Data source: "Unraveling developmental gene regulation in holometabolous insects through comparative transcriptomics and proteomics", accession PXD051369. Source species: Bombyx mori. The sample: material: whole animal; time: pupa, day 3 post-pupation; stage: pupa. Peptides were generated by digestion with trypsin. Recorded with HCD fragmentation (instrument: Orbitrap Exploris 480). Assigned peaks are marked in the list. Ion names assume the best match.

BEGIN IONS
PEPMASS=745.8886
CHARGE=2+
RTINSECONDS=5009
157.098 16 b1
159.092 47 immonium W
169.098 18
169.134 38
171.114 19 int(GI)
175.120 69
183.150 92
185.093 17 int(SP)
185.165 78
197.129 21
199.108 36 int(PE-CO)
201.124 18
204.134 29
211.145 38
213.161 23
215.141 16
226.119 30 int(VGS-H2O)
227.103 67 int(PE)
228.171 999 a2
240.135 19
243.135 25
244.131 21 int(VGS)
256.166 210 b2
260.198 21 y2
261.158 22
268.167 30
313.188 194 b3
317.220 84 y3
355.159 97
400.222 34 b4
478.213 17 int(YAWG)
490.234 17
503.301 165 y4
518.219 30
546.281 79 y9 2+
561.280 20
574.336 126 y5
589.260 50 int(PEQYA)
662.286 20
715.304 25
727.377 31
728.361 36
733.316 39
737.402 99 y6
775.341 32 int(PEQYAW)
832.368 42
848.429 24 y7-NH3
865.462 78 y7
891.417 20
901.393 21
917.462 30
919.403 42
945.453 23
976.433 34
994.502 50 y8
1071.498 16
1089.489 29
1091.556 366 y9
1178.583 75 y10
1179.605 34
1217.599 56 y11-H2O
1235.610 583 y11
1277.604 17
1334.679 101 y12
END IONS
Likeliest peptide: (+57.02)-VVGSPEQYAWGIK
Match probability: 0.85
Also possible: something unlisted [0.15]
Elemental formula: C69H103N17O20
Theoretical neutral mass: 1489.7565 Da
Error: +4.1 ppm
Explained intensity: 76%
Bond coverage: 11 of 12
Residues whose order the peaks leave open: I12-K13